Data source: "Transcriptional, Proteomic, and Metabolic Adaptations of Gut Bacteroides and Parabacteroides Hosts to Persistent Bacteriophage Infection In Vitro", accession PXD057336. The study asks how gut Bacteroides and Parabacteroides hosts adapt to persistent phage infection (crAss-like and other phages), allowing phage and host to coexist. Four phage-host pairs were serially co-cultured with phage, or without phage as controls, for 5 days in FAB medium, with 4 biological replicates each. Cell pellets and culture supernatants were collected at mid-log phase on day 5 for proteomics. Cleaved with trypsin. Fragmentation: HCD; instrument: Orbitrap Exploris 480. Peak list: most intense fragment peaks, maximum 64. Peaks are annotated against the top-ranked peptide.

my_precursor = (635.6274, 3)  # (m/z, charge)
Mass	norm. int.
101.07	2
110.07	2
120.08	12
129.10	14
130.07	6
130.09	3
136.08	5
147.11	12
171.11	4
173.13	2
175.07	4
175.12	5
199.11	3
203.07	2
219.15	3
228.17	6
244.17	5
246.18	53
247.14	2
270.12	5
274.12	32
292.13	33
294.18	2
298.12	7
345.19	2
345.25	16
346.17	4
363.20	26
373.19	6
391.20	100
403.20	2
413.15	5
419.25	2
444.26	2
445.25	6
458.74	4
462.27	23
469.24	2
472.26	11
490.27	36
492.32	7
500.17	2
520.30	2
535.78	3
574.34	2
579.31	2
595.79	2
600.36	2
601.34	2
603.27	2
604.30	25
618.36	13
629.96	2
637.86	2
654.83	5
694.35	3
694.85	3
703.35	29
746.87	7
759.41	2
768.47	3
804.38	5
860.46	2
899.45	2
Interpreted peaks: y1 = 175.12, y7(2+) = 458.74, y10(2+) = 604.30, y11(2+) = 654.83, y12(2+) = 703.35, y13(2+) = 746.87, y14(2+) = 804.38, b2 = 298.12, b3 = 413.15, b4 = 500.17, y7-NH3 = 899.45, y10-NH3(2+) = 595.79, y12-H2O(2+) = 694.35, a2 = 270.12, prec-NH3(3+) = 629.96, imm(Q) = 101.07, imm(H) = 110.07, y12-H2O(2+) iso1 = 694.85
Proposed sequence: [Gln->pyro-Glu]-QWDSPTPGHPERDIMR
Match confidence: very high, 99%
Modifications: cyclisation to pyroglutamate on the N-terminus
Formula: C82H121N25O26S
Monoisotopic mass: 1903.8635 Da
Cleavages seen: 7 of 15
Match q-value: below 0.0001
Precursor neutral mass: 1903.860 Da